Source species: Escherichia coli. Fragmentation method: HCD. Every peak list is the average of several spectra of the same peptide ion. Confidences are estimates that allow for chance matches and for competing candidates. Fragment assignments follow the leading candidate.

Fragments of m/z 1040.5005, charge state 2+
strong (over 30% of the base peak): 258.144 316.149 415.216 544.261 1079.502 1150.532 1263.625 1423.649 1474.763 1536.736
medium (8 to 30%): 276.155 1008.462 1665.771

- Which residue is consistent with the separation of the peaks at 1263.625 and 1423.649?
  The separation is 160.024, consistent with cysteine (C) with carbamidomethylation at residue mass 160.031.

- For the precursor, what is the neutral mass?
  The m/z less the proton mass (1.00728), all multiplied by 2, is 2078.986 Da.

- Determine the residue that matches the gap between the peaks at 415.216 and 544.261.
  The residue mass of glutamate (E) is 129.043, which matches the gap of 129.045.

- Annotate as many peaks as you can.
  276.16 → y_2
1008.46 → y_8
1079.50 → y_9
1150.53 → y_10
1263.63 → y_11
1423.65 → y_12
1536.74 → y_13
1665.77 → y_14
316.15 → b_3
415.22 → b_4
544.26 → b_5
258.14 → y_2-H2O

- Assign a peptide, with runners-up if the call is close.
  - SDLVELC(cam)LAAC(cam)ESKLDEK: secure

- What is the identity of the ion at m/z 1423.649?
  The peak at m/z 1423.649 belongs to y_12, i.e. the last 12 residues (CLAACESKLDEK), charge 1+.